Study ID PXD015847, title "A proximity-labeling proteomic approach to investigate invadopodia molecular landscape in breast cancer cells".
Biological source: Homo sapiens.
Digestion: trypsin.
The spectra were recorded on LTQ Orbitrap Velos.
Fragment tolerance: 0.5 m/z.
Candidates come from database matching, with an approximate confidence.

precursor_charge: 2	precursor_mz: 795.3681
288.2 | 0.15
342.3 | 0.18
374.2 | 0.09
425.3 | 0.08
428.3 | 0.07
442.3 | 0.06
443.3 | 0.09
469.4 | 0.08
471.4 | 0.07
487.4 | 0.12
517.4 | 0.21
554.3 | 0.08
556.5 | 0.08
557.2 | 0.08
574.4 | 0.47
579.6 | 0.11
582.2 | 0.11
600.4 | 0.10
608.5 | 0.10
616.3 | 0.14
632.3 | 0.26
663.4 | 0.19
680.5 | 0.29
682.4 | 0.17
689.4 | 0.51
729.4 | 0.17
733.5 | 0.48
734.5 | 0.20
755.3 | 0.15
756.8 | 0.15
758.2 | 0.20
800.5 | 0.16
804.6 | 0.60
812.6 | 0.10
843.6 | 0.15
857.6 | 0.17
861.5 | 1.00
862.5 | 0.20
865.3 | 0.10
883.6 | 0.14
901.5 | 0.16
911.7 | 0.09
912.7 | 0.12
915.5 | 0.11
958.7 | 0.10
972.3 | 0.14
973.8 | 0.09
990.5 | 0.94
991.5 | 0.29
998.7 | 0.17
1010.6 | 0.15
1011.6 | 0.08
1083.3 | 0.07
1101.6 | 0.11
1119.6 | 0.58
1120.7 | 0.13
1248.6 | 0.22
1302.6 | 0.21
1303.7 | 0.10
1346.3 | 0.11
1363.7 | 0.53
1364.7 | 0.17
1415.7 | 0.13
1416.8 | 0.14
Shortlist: {"LLDEEEATDND[Carbamidomethyl]LR": 0.70}
Assignments:
288.2 | 0.15 y2
342.3 | 0.18 b3
374.2 | 0.09 unknown
425.3 | 0.08 unknown
428.3 | 0.07 unknown
442.3 | 0.06 y3-H2O
443.3 | 0.09 a4 or y3-NH3
469.4 | 0.08 unknown
471.4 | 0.07 b4
487.4 | 0.12 unknown
517.4 | 0.21 unknown
554.3 | 0.08 unknown
556.5 | 0.08 y4-H2O
557.2 | 0.08 unknown
574.4 | 0.47 y4
579.6 | 0.11 unknown
582.2 | 0.11 unknown
600.4 | 0.10 b5
608.5 | 0.10 unknown
616.3 | 0.14 unknown
632.3 | 0.26 unknown
663.4 | 0.19 unknown
680.5 | 0.29 unknown
682.4 | 0.17 y11²⁺
689.4 | 0.51 y5
729.4 | 0.17 b6
733.5 | 0.48 unknown
734.5 | 0.20 unknown
755.3 | 0.15 unknown
756.8 | 0.15 unknown
758.2 | 0.20 unknown
800.5 | 0.16 b7
804.6 | 0.60 unknown
812.6 | 0.10 unknown
843.6 | 0.15 unknown
857.6 | 0.17 unknown
861.5 | 1.00 y7
862.5 | 0.20 y7+i
865.3 | 0.10 unknown
883.6 | 0.14 unknown
901.5 | 0.16 b8
911.7 | 0.09 unknown
912.7 | 0.12 unknown
915.5 | 0.11 unknown
958.7 | 0.10 unknown
972.3 | 0.14 unknown
973.8 | 0.09 unknown
990.5 | 0.94 y8
991.5 | 0.29 y8+i
998.7 | 0.17 unknown
1010.6 | 0.15 unknown
1011.6 | 0.08 unknown
1083.3 | 0.07 unknown
1101.6 | 0.11 y9-H2O
1119.6 | 0.58 y9
1120.7 | 0.13 y9+i
1248.6 | 0.22 y10
1302.6 | 0.21 b11
1303.7 | 0.10 b11+i
1346.3 | 0.11 unknown
1363.7 | 0.53 y11
1364.7 | 0.17 y11+i
1415.7 | 0.13 b12
1416.8 | 0.14 b12+i